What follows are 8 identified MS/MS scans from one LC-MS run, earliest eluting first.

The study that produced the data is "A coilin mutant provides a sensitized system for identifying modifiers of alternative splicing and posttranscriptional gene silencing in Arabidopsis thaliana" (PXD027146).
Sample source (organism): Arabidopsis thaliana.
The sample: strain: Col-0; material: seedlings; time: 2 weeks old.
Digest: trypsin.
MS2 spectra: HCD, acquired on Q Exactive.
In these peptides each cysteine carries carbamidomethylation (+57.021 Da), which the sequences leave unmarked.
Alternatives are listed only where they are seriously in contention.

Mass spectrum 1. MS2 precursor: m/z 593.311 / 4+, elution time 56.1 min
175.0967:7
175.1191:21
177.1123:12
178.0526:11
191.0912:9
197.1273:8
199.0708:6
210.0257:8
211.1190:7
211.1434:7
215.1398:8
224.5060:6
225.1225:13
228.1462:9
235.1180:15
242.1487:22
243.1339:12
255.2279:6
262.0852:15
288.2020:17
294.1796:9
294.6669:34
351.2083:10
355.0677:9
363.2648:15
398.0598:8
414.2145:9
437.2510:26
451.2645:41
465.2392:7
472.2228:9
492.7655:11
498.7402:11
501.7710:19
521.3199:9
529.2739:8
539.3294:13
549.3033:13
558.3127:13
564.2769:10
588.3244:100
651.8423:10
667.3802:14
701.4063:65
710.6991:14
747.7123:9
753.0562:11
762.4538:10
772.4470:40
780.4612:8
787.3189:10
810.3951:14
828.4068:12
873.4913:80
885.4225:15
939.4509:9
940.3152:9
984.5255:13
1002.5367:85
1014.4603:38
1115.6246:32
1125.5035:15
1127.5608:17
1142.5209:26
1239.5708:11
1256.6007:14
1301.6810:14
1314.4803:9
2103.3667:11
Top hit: IQARPLTCEGELETAIHYLR
ID confidence: secure
Alternative assignments: nothing close
Modifications: only the fixed ones
Interpreted peaks:
- 175.1191: y1
- 288.2020: y2
- 451.2645: y3
- 588.3244: y4
- 294.6669: y4^2
- 701.4063: y5
- 351.2083: y5^2
- 772.4470: y6
- 873.4913: y7
- 437.2510: y7^2
- 1002.5367: y8
- 501.7710: y8^2
- 1115.6246: y9
- 558.3127: y9^2
- 1301.6810: y11
- 753.0562: y19^3
- 242.1487: b2
- 780.4612: b7
- 984.5255: y8-H2O
- 492.7655: y8-H2O^2
- 549.3033: y9-H2O^2
- 225.1225: b2-NH3
- 762.4538: b7-H2O
- 197.1273: LT-H2O internal
- 211.1434: PL internal
- 215.1398: LT internal
- 228.1462: AR internal
- 243.1339: EL internal
- 262.0852: TC internal
- 414.2145: IHY internal
- 472.2228: PLTC internal

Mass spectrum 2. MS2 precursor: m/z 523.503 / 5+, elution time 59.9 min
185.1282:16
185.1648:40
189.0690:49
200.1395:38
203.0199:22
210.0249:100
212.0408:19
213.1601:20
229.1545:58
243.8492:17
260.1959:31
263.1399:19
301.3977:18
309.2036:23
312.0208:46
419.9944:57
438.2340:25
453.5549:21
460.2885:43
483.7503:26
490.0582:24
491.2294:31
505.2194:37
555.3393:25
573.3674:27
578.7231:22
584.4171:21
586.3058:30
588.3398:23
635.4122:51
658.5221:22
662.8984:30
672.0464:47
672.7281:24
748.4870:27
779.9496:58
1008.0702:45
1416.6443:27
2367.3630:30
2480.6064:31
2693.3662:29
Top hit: GMVLAKPGSITPHTKFEAIIYVLK
ID confidence: probable
Alternative assignments: nothing close
Modifications: none
Interpreted peaks:
- 260.1959: y2
- 635.4122: y5
- 748.4870: y6
- 662.8984: y11^2
- 779.9496: y13^2
- 672.0464: y18^3
- 189.0690: b2

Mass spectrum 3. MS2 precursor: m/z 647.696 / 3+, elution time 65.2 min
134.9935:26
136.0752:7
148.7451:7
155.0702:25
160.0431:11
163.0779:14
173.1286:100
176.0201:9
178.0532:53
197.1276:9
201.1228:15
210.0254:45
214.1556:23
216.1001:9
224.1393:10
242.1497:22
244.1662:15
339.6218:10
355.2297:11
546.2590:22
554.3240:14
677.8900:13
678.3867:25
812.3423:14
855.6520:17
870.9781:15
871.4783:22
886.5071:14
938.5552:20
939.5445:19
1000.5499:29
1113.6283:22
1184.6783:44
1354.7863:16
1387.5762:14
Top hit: SIGSIEGLALNLVKDQQR
ID confidence: probable
Alternative assignments: nothing close
Modifications: none
Interpreted peaks:
- 546.2590: y4
- 886.5071: y7
- 1000.5499: y8
- 1113.6283: y9
- 1184.6783: y10
- 1354.7863: y12
- 677.8900: y12^2
- 870.9781: y16^2
- 201.1228: b2
- 173.1286: a2
- 242.1497: GLA internal
- 355.2297: GLAL internal
- 871.4783: y16^2 iso1

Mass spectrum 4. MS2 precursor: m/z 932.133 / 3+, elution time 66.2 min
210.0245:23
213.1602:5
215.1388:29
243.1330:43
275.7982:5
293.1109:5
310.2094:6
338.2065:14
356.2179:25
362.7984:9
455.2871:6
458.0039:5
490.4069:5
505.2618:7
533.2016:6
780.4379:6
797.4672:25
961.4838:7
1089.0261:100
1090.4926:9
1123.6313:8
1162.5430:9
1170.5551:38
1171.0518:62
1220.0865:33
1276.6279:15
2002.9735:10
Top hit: ELIVYPTGETMREYWEPNNLAIR
ID confidence: probable
Alternative assignments: nothing close
Modifications: none
Interpreted peaks:
- 797.4672: y7
- 961.4838: y15^2
- 1089.0261: y18^2
- 1170.5551: y19^2
- 1220.0865: y20^2
- 1276.6279: y21^2
- 243.1330: b2
- 356.2179: b3
- 455.2871: b4
- 780.4379: y7-NH3
- 338.2065: b3-H2O
- 215.1388: a2
- 213.1602: IV internal
- 293.1109: EY internal
- 1171.0518: y19^2 iso1

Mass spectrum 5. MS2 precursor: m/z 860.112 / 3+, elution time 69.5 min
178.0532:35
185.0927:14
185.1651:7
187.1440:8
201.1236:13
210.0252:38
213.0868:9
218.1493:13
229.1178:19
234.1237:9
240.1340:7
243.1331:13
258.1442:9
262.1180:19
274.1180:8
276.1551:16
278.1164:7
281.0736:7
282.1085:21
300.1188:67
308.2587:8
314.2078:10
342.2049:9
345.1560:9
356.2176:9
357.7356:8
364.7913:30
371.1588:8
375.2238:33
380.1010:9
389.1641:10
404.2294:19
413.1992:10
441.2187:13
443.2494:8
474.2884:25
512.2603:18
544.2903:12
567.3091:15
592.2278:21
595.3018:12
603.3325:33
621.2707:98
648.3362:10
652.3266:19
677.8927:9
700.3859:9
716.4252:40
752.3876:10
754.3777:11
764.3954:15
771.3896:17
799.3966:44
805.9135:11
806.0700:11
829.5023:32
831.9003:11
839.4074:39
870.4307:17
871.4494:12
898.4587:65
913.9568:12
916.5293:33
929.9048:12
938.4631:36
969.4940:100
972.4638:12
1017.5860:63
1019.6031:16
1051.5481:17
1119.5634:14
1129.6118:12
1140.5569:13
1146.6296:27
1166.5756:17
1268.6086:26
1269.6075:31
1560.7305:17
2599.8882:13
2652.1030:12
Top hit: ATTDLLHAGFTGVKDIVGGYSAWAK
ID confidence: probable
Alternative assignments: nothing close
Modifications: none
Interpreted peaks:
- 218.1493: y2
- 404.2294: y3
- 839.4074: y8
- 938.4631: y9
- 1051.5481: y10
- 1166.5756: y11
- 913.9568: y18^2
- 389.1641: b4
- 752.3876: b7
- 764.3954: b15^2
- 201.1236: y2-NH3
- 544.2903: y5-H2O
- 371.1588: b4-H2O

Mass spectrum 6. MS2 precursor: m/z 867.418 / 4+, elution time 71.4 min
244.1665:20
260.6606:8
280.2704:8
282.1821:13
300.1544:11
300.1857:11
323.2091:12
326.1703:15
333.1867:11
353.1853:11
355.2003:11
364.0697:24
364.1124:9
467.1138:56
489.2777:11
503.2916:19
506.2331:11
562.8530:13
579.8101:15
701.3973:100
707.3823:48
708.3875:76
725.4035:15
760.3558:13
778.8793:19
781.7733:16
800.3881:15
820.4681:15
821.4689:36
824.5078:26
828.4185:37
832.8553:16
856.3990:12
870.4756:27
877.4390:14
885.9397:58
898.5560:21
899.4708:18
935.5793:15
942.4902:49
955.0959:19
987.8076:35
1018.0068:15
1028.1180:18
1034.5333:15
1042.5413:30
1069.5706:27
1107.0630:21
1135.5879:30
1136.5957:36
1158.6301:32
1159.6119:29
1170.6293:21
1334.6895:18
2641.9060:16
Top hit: VQYDPKECSFESLLDVFWNRHDPTTLNR
ID confidence: probable
Alternative assignments: nothing close
Modifications: only the fixed ones
Interpreted peaks:
- 503.2916: y4
- 701.3973: y6
- 778.8793: y12^2
- 828.4185: y13^2
- 885.9397: y14^2
- 942.4902: y15^2
- 1042.5413: y17^2
- 1107.0630: y18^2
- 987.8076: y24^3
- 506.2331: b4
- 955.0959: b23^3
- 877.4390: y14-NH3^2
- 300.1544: PTT internal
- 355.2003: PKE internal

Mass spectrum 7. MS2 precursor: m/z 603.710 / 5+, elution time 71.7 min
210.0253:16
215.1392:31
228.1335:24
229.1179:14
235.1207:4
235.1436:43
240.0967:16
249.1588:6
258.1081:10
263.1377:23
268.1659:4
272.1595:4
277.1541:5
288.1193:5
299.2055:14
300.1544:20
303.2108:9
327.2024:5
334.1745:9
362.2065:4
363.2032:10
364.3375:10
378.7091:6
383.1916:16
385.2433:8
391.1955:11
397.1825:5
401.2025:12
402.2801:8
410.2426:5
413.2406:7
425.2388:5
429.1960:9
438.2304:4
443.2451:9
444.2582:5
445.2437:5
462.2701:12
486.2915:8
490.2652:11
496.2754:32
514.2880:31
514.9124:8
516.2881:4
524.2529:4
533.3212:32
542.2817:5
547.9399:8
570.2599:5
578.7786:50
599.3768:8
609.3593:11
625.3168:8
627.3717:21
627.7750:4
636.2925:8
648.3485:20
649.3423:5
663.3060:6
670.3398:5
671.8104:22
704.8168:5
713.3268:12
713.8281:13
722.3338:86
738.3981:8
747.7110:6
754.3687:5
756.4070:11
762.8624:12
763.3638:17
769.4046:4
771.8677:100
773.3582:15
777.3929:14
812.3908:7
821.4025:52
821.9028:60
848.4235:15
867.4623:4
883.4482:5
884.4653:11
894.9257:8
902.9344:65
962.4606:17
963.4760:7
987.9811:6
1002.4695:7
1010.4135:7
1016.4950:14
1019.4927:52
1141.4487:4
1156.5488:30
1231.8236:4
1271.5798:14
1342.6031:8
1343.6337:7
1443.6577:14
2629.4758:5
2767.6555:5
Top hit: TILDAIEQVGGIYVVTADHGNAEDMVKR
ID confidence: secure
Alternative assignments: nothing close
Modifications: none
Interpreted peaks:
- 303.2108: y2
- 402.2801: y3
- 533.3212: y4
- 648.3485: y5
- 777.3929: y6
- 848.4235: y7
- 962.4606: y8
- 1019.4927: y9
- 1156.5488: y10
- 578.7786: y10^2
- 1271.5798: y11
- 636.2925: y11^2
- 1342.6031: y12
- 671.8104: y12^2
- 1443.6577: y13
- 722.3338: y13^2
- 771.8677: y14^2
- 514.9124: y14^3
- 821.4025: y15^2
- 547.9399: y15^3
- 902.9344: y16^2
- 987.9811: y18^2
- 1016.4950: y19^2
- 215.1392: b2
- 443.2451: b4
- 514.2880: b5
- 627.3717: b6
- 756.4070: b7
- 884.4653: b8
- 516.2881: y4-NH3
- 1002.4695: y9-NH3
- 570.2599: y10-NH3^2
- 627.7750: y11-NH3^2
- 663.3060: y12-NH3^2
- 713.3268: y13-H2O^2
- 713.8281: y13-NH3^2
- 762.8624: y14-H2O^2
- 763.3638: y14-NH3^2
- 812.3908: y15-H2O^2
- 425.2388: b4-H2O
- 496.2754: b5-H2O
- 609.3593: b6-H2O
- 738.3981: b7-H2O
- 486.2915: a5
- 599.3768: a6
- 228.1335: QV internal
- 229.1179: LD internal
- 235.1436: YV-CO internal
- 240.0967: EQ-H2O internal
- 249.1588: IY-CO internal
- 258.1081: EQ internal
- 263.1377: YV internal
- 272.1595: VTA internal
- 277.1541: IY internal
- 288.1193: TAD internal
- 300.1544: LDA internal
- 327.2024: VGGI internal
- 334.1745: GIY internal
- 362.2065: YVV internal
- 391.1955: GGIY internal
- 413.2406: ILDA internal
- 429.1960: DAIE internal
- 821.9028: y15^2 iso1

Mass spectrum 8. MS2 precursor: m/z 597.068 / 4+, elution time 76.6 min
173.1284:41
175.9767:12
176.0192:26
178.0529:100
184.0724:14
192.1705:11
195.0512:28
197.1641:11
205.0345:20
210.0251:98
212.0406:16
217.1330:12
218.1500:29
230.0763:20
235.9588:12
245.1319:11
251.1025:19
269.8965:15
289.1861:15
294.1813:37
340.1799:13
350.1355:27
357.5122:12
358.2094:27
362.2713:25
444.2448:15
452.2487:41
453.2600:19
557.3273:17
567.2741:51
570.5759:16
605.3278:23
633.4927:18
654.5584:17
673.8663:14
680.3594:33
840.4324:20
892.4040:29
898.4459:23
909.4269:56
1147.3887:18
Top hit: SLKDLTTKLFDTIDNLDYAAK
ID confidence: probable
Alternative assignments: nothing close
Modifications: none
Interpreted peaks:
- 218.1500: y2
- 289.1861: y3
- 452.2487: y4
- 567.2741: y5
- 680.3594: y6
- 909.4269: y8
- 444.2448: b4
- 557.3273: b5
- 892.4040: y8-NH3
- 673.8663: b12-NH3^2
- 173.1284: a2
- 350.1355: DYA internal